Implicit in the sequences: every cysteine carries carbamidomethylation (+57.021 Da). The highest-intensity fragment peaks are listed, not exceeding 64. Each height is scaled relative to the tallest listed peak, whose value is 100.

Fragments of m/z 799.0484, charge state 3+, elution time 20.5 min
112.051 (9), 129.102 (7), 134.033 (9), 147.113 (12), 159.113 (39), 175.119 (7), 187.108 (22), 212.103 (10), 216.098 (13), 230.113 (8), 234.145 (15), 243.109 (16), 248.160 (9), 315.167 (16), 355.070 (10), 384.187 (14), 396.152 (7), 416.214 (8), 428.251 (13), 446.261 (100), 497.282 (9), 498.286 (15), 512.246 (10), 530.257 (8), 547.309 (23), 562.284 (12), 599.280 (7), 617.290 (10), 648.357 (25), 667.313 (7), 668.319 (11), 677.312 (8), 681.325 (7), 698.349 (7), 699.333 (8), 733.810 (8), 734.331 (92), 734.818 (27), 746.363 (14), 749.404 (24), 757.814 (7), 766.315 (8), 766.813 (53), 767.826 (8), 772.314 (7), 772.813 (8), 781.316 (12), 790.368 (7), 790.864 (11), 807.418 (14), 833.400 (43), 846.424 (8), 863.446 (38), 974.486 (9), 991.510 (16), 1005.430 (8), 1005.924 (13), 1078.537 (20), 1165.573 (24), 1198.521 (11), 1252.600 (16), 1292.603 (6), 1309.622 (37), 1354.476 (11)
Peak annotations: 147.113: y1+ +K | 248.160: y2+ +T | 446.261: y4+ +PT | 547.309: y5+ +T | 648.357: y6+ +T | 749.404: y7+ +T | 863.446: y8+ +N | 991.510: y9+ +Q | 1078.537: y10+ +S | 1165.573: y11+ +S | 1252.600: y12+ +S | 1309.622: y13+ +G | 187.108: b2+ +SV | 315.167: b3+ +Q | 416.214: b4+ +T | 530.257: b5+ +N | 617.290: b6+ +S | 129.102: y1-H2O+ | 428.251: y4-H2O+ | 846.424: y8-NH3+ | 974.486: y9-NH3+ | 1292.603: y13-NH3+ | 512.246: b5-H2O+ | 599.280: b6-H2O+ | 698.349: b7-H2O+ | 699.333: b7-NH3+ | 159.113: a2+ | 212.103: QT-H2O internal | 216.098: TN internal | 230.113: QT internal | 243.109: QN internal
Best hit: SVQTNSVQNQGSSSQNTTTPTTK, probability 99%
Modified residues: none
Formula: C94H159N31O42
Precursor mass error: -1.1 ppm
Cleavages seen: 17 of 22
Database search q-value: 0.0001
Source protein: Inverted formin-2 (Inf2, Q0GNC1)
Protein positions: 359-381
Taxon: Mus musculus
Measured neutral mass: 2394.123 Da
Order not shown by the fragments: S1-V2, V7-Q10, P20-T21

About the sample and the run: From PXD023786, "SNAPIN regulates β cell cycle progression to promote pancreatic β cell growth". In terms of species, the sample is from Mus musculus. Experimental condition: strain: Min6; material: pancreatic beta cell line cells; treatment: anti-Flag pull-down; extract: Flag immunoprecipitation eluate. Protease: trypsin. Recorded with HCD fragmentation (instrument: Orbitrap Fusion Lumos).